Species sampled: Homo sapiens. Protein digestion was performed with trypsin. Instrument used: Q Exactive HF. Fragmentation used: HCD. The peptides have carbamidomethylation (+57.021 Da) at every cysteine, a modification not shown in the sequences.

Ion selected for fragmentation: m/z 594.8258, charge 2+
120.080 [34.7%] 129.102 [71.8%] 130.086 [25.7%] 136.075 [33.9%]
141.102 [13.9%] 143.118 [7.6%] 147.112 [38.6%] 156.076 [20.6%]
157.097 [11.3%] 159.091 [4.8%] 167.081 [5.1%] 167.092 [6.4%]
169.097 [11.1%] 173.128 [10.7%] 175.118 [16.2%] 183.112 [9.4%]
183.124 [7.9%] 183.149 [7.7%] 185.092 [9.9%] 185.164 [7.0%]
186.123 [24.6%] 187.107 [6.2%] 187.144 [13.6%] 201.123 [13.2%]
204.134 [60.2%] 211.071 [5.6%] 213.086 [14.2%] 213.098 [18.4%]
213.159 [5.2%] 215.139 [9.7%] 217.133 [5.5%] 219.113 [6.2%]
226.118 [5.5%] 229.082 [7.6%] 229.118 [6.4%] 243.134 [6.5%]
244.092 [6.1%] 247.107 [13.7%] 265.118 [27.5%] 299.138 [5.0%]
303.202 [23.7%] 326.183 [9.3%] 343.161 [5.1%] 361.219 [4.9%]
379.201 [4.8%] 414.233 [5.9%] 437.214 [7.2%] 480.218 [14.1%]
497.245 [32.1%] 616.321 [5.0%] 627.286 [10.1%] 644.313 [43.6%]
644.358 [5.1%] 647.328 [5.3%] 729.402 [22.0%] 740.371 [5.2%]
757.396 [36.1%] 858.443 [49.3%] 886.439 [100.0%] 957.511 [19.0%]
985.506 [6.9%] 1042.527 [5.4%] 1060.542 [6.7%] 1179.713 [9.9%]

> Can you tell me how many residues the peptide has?
The peptide has 10 residues.

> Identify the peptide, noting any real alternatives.
(+26.02)-RANEFLEVGK (85%)

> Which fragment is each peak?
886.44 = b7, 129.10 = y1-H2O, 204.13 = y2, 858.44 = a7, 644.31 = b5, 147.11 = y1, 757.40 = b6, 120.08 = Imm-F, 497.25 = b4, 130.09 = y1-NH3, 186.12 = y2-H2O, 303.20 = y3, 729.40 = a6, 957.51 = a8, 480.22 = b4-NH3, 201.12 = internal EV-CO, 157.10 = internal VG, 627.29 = b5-NH3, 215.14 = internal LE-CO, 183.12 = b1, 985.51 = b8, 243.13 = internal LE, 229.12 = internal EV, 187.11 = y2-NH3, 244.09 = internal NE, 414.23 = y4-H2O, 1042.53 = b9, 740.37 = b6-NH3, 616.32 = a5, 379.20 = b6^2

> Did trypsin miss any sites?
1, C-terminal to R1.

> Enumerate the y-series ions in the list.
y1, y2 and y3.

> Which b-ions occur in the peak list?
b1, b4, b5, b6, b7, b8 and b9.

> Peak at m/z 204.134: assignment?
m/z 204.134 corresponds to y2, i.e. the last 2 residues (GK), charge 1+.